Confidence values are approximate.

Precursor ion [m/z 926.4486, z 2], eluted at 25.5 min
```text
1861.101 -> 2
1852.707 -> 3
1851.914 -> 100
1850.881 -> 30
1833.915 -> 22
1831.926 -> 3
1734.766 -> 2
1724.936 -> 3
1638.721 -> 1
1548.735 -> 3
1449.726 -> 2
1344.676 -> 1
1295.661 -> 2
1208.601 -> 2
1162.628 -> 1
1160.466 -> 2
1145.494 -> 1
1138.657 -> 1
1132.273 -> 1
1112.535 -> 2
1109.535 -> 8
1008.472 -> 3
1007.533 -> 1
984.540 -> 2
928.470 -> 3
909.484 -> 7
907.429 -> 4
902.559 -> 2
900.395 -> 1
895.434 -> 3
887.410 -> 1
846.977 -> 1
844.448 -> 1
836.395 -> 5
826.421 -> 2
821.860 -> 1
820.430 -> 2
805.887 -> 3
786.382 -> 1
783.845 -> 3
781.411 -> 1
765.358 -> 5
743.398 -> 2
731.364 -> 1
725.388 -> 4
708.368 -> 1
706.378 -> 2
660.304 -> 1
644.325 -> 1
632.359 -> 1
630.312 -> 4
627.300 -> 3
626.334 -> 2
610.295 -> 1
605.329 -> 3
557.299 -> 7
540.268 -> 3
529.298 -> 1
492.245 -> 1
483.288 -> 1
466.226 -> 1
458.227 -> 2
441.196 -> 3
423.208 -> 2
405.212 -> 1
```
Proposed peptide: QLTDVSVTTAAC[+57.0215]ISSGNK (prob. 0.90)
Monoisotopic mass: 1850.9044 Da
Precursor error: -11.7 ppm
Precursor neutral mass: 1850.883 Da
Identified fragments: 1851.914 -> p | 1109.535 -> y11 | 557.299 -> b5 | 765.358 -> y7 | 836.395 -> y8 | 907.429 -> y9 | 725.388 -> b7-H2O | 540.268 -> b5-NH3 | 1008.472 -> y10 | 441.196 -> b4-NH3 | 805.887 -> y16^2+ | 627.300 -> b6-NH3 | 605.329 -> y6 | 928.470 -> b9-NH3 | 743.398 -> b7 | 1208.601 -> y12 | 826.421 -> b8-H2O | 458.227 -> b4 | 644.325 -> b6 | 405.212 -> y4 | 492.245 -> y5 | 529.298 -> a5 | 844.448 -> b8

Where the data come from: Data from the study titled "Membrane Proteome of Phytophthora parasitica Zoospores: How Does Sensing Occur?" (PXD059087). The sample comes from Phytophthora nicotianae. The study asks which membrane proteins of Phytophthora parasitica zoospores could mediate environmental sensing, and whether they are polarized between flagella and cell body. Flagella and cell bodies were separated by vortexing, enriched for membrane proteins, gel-fractionated into bands and analysed by label-free LC-MS/MS in four biological replicates per fraction. Sample conditions: material: zoospore flagella membrane fraction; time: zoospore stage; medium: V8 liquid medium, then 2% water agar for 7 days, zoospores released in water; extract: membrane-enriched (Mem-PER), SDS-PAGE gel band in-gel tryptic digest. The protease here was trypsin. Instrument for these spectra: timsTOF Pro.